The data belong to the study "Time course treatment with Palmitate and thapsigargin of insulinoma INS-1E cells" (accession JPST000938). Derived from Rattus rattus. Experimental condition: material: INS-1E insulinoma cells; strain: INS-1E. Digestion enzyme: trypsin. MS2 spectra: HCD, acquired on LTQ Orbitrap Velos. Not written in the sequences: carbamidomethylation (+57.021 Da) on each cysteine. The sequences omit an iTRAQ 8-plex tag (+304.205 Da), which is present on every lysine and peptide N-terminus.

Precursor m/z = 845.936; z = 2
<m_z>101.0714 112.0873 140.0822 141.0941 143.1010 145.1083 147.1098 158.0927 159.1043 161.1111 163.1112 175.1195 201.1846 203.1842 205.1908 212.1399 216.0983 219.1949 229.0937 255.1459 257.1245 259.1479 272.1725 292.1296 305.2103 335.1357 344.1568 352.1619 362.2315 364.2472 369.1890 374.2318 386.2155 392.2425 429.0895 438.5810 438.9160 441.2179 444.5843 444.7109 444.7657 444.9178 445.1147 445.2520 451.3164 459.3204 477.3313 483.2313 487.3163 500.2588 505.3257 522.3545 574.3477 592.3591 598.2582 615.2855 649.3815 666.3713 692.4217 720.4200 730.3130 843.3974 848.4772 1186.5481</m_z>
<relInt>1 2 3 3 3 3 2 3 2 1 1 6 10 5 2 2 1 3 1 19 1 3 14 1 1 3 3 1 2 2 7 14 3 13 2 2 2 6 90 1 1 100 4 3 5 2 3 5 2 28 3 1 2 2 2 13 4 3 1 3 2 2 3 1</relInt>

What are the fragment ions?
y1 at 175.1195, y2 at 272.1725, y3 at 386.2155, y4 at 500.2588, y5 at 615.2855, y6 at 730.3130, y7 at 843.3974, y11 at 1186.5481, b1 at 392.2425, b2 at 505.3257, b3 at 592.3591, b4 at 649.3815, b5 at 720.4200, b6 at 848.4772, y1-NH3 at 158.0927, y2-NH3 at 255.1459, y3-NH3 at 369.1890, y4-NH3 at 483.2313, y5-NH3 at 598.2582, b2-H2O at 487.3163, b3-H2O at 574.3477, a1 at 364.2472, a2 at 477.3313, a5 at 692.4217, int. SGA at 216.0983, int. GAQ at 257.1245, int. SGAQ at 344.1568, immonium Q at 101.0714, immonium R-NH3 at 112.0873, intact tag at 305.2103

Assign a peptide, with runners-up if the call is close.
1. SLSGAQIDDNNPR, very strong, 99%

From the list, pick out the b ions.
b1, b2, b3, b4, b5 and b6.